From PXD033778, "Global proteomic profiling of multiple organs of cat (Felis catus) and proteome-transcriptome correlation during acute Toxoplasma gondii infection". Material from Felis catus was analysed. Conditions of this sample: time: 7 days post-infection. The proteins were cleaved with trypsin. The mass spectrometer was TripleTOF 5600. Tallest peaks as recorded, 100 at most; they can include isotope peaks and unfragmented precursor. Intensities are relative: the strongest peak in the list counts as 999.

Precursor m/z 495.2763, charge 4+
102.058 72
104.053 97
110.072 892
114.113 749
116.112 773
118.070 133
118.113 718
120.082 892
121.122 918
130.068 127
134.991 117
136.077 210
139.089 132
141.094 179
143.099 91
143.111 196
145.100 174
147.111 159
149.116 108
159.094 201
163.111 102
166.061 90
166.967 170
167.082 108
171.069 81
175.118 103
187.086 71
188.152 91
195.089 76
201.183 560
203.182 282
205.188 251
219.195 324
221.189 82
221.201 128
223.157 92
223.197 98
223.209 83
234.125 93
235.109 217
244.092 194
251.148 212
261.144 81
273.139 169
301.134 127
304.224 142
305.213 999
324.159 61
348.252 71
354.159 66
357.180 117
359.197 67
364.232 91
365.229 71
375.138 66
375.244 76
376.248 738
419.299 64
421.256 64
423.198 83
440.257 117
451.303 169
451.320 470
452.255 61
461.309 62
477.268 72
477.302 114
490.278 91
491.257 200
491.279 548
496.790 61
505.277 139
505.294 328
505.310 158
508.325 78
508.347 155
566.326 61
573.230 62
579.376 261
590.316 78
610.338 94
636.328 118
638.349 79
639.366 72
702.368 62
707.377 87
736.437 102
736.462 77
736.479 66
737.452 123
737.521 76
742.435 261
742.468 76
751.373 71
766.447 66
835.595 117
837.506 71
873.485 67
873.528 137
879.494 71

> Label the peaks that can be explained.
451.320 is y1+; 736.462 is y4+; 873.528 is y5+; 376.248 is b1+; 505.294 is b2+; 636.328 is b3+; 751.373 is b4+; 348.252 is a1+; 477.302 is a2+; 357.180 is internal DQI; 421.256 is internal ILHG; 423.198 is internal HGLD; 104.053 is immonium M; 110.072 is immonium H; 305.213 is intact tag; 114.113 is tag reporter; 116.112 is tag reporter; 118.113 is tag reporter; 121.122 is tag reporter

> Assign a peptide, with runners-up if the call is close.
  [iTRAQ8plex]-AEMDQILHGLDK[iTRAQ8plex] (98%)

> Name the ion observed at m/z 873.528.
That peak, m/z 873.528, is y5+: the last 5 residues (HGLDK), charge 1+.